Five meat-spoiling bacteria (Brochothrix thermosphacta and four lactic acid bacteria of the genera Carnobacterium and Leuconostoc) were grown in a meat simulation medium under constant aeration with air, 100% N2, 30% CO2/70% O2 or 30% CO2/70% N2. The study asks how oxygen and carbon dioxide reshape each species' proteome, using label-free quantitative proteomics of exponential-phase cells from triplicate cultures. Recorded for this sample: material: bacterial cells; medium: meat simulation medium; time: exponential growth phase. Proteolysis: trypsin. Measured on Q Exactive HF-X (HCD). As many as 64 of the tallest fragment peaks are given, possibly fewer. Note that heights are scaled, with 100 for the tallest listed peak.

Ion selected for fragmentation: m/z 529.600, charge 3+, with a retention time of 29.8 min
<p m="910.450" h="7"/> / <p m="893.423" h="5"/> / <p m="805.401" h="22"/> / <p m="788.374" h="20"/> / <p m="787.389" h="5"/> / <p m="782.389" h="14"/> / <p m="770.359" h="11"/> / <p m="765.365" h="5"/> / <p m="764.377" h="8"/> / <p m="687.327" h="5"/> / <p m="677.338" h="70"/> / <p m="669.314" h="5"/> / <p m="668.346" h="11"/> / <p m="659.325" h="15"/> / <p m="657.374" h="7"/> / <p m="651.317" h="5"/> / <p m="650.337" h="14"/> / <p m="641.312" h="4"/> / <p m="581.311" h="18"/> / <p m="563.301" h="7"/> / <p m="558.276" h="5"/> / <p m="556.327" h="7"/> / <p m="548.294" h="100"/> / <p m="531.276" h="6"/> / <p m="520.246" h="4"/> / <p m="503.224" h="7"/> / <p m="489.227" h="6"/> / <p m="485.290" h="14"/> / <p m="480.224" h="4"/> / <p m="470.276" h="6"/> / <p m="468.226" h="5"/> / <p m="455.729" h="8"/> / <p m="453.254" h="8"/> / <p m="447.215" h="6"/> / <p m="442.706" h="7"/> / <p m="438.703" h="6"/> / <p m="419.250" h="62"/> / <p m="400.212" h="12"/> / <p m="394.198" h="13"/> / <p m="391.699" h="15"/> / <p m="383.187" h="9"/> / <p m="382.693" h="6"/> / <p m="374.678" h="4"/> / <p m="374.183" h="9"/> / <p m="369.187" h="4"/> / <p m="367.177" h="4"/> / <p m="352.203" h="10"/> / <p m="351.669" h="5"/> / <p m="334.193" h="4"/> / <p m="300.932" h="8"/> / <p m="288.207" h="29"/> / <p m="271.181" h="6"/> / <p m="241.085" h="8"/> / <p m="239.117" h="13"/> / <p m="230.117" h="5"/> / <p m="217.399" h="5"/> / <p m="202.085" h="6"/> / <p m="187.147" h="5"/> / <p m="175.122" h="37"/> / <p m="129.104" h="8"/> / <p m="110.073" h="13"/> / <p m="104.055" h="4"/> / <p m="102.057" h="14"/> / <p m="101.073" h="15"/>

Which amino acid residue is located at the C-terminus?
Arginine, i.e. R.

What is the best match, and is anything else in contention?
LTHTQSNQEEMLR, near certain

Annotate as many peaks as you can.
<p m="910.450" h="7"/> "b8" / <p m="893.423" h="5"/> "b8-NH3" / <p m="805.401" h="22"/> "y6" / <p m="788.374" h="20"/> "y6-NH3" / <p m="787.389" h="5"/> "y6-H2O" / <p m="782.389" h="14"/> "b7" / <p m="770.359" h="11"/> "?" / <p m="765.365" h="5"/> "b7-NH3" / <p m="764.377" h="8"/> "b7-H2O" / <p m="687.327" h="5"/> "?" / <p m="677.338" h="70"/> "y5" / <p m="669.314" h="5"/> "?" / <p m="668.346" h="11"/> "b6" / <p m="659.325" h="15"/> "y5-H2O" / <p m="657.374" h="7"/> "?" / <p m="651.317" h="5"/> "b6-NH3" / <p m="650.337" h="14"/> "b6-H2O" / <p m="641.312" h="4"/> "?" / <p m="581.311" h="18"/> "b5" / <p m="563.301" h="7"/> "b5-H2O" / <p m="558.276" h="5"/> "?" / <p m="556.327" h="7"/> "?" / <p m="548.294" h="100"/> "y4" / <p m="531.276" h="6"/> "?" / <p m="520.246" h="4"/> "b9^2" / <p m="503.224" h="7"/> "EEML internal" / <p m="489.227" h="6"/> "?" / <p m="485.290" h="14"/> "?" / <p m="480.224" h="4"/> "?" / <p m="470.276" h="6"/> "?" / <p m="468.226" h="5"/> "THTQ internal" / <p m="455.729" h="8"/> "b8^2" / <p m="453.254" h="8"/> "b4" / <p m="447.215" h="6"/> "b8-NH3^2" / <p m="442.706" h="7"/> "?" / <p m="438.703" h="6"/> "?" / <p m="419.250" h="62"/> "y3" / <p m="400.212" h="12"/> "?" / <p m="394.198" h="13"/> "y6-H2O^2" / <p m="391.699" h="15"/> "b7^2" / <p m="383.187" h="9"/> "b7-NH3^2" / <p m="382.693" h="6"/> "b7-H2O^2" / <p m="374.678" h="4"/> "?" / <p m="374.183" h="9"/> "EML internal" / <p m="369.187" h="4"/> "?" / <p m="367.177" h="4"/> "HTQ internal" / <p m="352.203" h="10"/> "b3" / <p m="351.669" h="5"/> "?" / <p m="334.193" h="4"/> "b3-H2O" / <p m="300.932" h="8"/> "?" / <p m="288.207" h="29"/> "y2" / <p m="271.181" h="6"/> "y2-NH3" / <p m="241.085" h="8"/> "?" / <p m="239.117" h="13"/> "TH internal" / <p m="230.117" h="5"/> "TQ internal" / <p m="217.399" h="5"/> "?" / <p m="202.085" h="6"/> "SN internal" / <p m="187.147" h="5"/> "a2" / <p m="175.122" h="37"/> "y1" / <p m="129.104" h="8"/> "?" / <p m="110.073" h="13"/> "immonium H" / <p m="104.055" h="4"/> "immonium M" / <p m="102.057" h="14"/> "immonium E" / <p m="101.073" h="15"/> "immonium Q"

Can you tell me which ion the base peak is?
Identity of m/z 548.294: y4 - the last 4 residues (EMLR), charge 1+.

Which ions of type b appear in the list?
b3, b4, b5, b6, b7, b8 and b9.

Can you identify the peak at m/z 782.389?
m/z 782.389 represents b7, namely the first 7 residues (LTHTQSN), charge 1+.